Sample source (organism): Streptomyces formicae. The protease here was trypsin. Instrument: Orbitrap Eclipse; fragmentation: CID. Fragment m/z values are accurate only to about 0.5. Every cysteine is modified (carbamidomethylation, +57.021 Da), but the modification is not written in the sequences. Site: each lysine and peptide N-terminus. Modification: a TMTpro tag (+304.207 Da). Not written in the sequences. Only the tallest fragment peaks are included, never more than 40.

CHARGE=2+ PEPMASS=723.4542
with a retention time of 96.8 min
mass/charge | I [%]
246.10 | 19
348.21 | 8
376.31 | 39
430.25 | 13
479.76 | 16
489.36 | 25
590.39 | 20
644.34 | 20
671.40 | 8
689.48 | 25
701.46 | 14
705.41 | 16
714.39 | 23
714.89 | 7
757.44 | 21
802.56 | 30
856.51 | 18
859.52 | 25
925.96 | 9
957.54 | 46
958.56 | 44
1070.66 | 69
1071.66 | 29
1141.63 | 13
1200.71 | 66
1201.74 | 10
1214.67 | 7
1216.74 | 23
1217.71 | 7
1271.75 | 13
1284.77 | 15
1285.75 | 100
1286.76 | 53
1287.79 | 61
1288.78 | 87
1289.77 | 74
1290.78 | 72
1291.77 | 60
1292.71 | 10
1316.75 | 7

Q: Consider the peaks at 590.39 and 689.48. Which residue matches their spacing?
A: The gap comes to 99.09. The residue that fits is valine (V), residue mass 99.07.

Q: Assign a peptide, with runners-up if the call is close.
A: ALTVLGVLEAR
Posterior probability: 99%

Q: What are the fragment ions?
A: y2+ (246.10), a1+ (348.21), b1+ (376.31), y9++ (479.76), b2+ (489.36), b3+ (590.39), y6+ (644.34), b4-H2O+ (671.40), b4+ (689.48), parent-H2O++ (714.39), y7+ (757.44), b5+ (802.56), y8+ (856.51), b6+ (859.52), y9+ (957.54), y10+ (1070.66), b9+ (1200.71), b9+ 13C (1201.74), b10+ (1271.75)

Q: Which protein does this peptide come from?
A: HTH gntR-type domain-containing protein (KY5_7388c, A0A291QLL9), residues 60 to 70.